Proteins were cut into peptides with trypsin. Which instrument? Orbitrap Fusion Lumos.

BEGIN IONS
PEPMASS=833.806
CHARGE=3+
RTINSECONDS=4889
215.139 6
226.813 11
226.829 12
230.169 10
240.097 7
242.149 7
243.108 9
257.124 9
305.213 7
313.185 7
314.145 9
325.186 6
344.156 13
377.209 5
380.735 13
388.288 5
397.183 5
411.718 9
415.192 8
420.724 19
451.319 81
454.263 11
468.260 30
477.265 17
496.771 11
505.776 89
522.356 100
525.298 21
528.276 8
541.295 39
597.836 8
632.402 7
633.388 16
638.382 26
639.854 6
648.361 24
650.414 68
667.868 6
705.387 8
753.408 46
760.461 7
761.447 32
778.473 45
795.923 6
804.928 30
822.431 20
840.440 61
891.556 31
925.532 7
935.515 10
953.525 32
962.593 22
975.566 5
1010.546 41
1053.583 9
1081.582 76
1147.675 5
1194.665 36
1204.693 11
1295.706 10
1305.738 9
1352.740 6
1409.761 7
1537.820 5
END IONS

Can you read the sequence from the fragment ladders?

The neutral mass is 2498.396 Da for the 3+ precursor at m/z 833.806.

y series, read from the C-terminus, starting from water plus a proton (19.018):
y1 451.319: +432.301 = K(+304.21)
y2 522.356: +71.037 = A
y3 650.414: +128.058 = Q
y4 778.473: +128.059 = Q
y5 891.556: +113.083 = L/I
y6 962.593: +71.037 = A
y8 1147.675: +185.082 = maybe A + N, or G + Q; order not shown
y9 1204.693: +57.018 = G
y10 1305.738: +101.045 = T
Last y ion to whole peptide (MH+): 1193.67 = an open gap

Start at 1.007 (a proton) and follow the b series from the N-terminus:
b2 525.298: +524.291 = maybe G + Y, after taking off the terminal +304.21; order not shown
b3 638.382: +113.084 = L/I
b4 753.408: +115.026 = tentatively D
b5 840.440: +87.032 = S
b6 953.525: +113.085 = L/I
b7 1010.546: +57.021 = G
b8 1081.582: +71.036 = A
b9 1194.665: +113.083 = L/I
b10 1295.706: +101.041 = T
b11 1352.740: +57.034 = G
b12 1409.761: +57.021 = G
b13 1537.820: +128.059 = Q

Reading, N- to C-terminus: {524.291}L{115.026}SLGALTGGQALQQAK(tmtpro) (unresolved stretches are given as masses). Each L may be isoleucine.

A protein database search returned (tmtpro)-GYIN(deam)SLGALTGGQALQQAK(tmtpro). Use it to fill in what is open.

- (tmtpro)-GY: calculated 524.292, observed 524.291
- N(deam): calculated 115.027, observed 115.026
Calculated mass 2498.399 Da; observed 2498.396 Da.

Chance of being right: 0.99
Peak labels: 451.319 y1, 522.356 y2, 650.414 y3, 778.473 y4, 891.556 y5, 962.593 y6, 1147.675 y8, 1204.693 y9, 1305.738 y10, 525.298 b2, 638.382 b3, 753.408 b4, 840.440 b5, 953.525 b6, 1010.546 b7, 1081.582 b8, 1194.665 b9, 1295.706 b10, 1352.740 b11, 1409.761 b12, 1537.820 b13, 632.402 y3-18, 633.388 y3-17, 760.461 y4-18, 761.447 y4-17, 822.431 b5-18, 935.515 b6-18, 925.532 a6, 1053.583 a8, 215.139 LT internal, 242.149 LQ internal, 243.108 GGQ internal, 257.124 QQ internal, 313.185 QAL internal, 314.145 GGQA internal, 344.156 TGGQ internal, 305.213 cleaved tag